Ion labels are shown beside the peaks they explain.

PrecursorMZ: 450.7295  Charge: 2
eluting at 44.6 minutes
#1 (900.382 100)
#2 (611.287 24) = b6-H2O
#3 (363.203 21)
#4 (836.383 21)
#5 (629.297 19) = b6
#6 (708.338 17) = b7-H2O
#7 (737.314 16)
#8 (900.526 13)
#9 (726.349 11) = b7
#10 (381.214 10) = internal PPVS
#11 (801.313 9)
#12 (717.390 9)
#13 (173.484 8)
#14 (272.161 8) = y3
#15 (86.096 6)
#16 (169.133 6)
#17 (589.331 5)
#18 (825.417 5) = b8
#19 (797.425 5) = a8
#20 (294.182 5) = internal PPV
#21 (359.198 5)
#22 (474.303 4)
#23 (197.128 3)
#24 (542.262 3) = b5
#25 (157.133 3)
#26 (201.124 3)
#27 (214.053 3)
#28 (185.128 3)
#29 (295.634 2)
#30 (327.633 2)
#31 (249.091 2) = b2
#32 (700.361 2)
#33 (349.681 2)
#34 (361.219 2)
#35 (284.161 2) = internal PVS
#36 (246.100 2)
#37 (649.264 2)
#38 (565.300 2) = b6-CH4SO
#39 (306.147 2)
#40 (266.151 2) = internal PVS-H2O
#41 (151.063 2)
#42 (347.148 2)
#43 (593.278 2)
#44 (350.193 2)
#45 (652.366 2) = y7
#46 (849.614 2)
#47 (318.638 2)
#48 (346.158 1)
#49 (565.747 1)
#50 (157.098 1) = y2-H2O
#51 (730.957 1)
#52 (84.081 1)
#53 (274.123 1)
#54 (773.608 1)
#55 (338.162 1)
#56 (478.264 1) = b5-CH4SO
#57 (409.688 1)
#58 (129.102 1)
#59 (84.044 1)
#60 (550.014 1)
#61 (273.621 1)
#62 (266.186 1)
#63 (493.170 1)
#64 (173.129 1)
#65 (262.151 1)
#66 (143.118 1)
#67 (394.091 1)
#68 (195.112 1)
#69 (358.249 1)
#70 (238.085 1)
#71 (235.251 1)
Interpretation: TM[+15.9949]PPVSPVG (confidence 99%)
Mods: oxidation on M2
Formula: C39H65N9O13S
Monoisotopic mass: 899.4423 Da
Mass error: +2.4 ppm
Explained intensity: 29%
Backbone bonds with an ion: 5 of 8
From protein: Spectrin beta chain, non-erythrocytic 2 (SPTBN2, O15020)
Protein positions: 2354-2362
Taxon: Homo sapiens
Neutral mass: 899.444 Da
Order taken from the database: T1-M2, P3-V5

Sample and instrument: The material is from Homo sapiens. Conditions of this sample: run type: fraction series; strain: SK-N-MC expressing HLA-A*02:01; material: cells; health: Ewing sarcoma; treatment: untreated; extract: HLA class I peptides (bb7.2 immunoprecipitation); fraction: 4. The spectra come from peptides that were not subjected to protease digestion. Mass spectrometer used: Orbitrap Fusion.